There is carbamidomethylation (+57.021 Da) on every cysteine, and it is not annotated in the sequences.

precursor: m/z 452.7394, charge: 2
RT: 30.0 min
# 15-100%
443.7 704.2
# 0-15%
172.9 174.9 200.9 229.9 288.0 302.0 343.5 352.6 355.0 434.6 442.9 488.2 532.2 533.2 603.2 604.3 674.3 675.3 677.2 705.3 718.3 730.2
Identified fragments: 532.2 (y4) | 603.2 (y5) | 704.2 (y6) | 352.6 (y6^2+) | 200.9 (b2) | 302.0 (b3) | 730.2 (b7) | 355.0 (b4-H2O) | 172.9 (a2) | 443.7 (precursor-H2O^2+) | 533.2 (y4 iso1) | 604.3 (y5 iso1) | 705.3 (y6 iso1)
Matches:
1. SLTADELR (near certain, 99%)
Molecular formula: C37H65N11O15
Theoretical neutral mass: 903.4662 Da
Error: -2.1 ppm
Bond coverage: 4 of 7
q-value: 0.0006
Neutral mass: 903.464 Da

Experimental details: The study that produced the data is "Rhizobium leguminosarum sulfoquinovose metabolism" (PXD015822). The specimen is from Rhizobium cf. leguminosarum. Conditions of this sample: material: whole cell lysate; treatment: sulfoquinovose. Enzyme: trypsin. The instrument in this experiment was LTQ Orbitrap Elite; ions were fragmented by CID. MS2 resolution: low (0.5 m/z tolerance).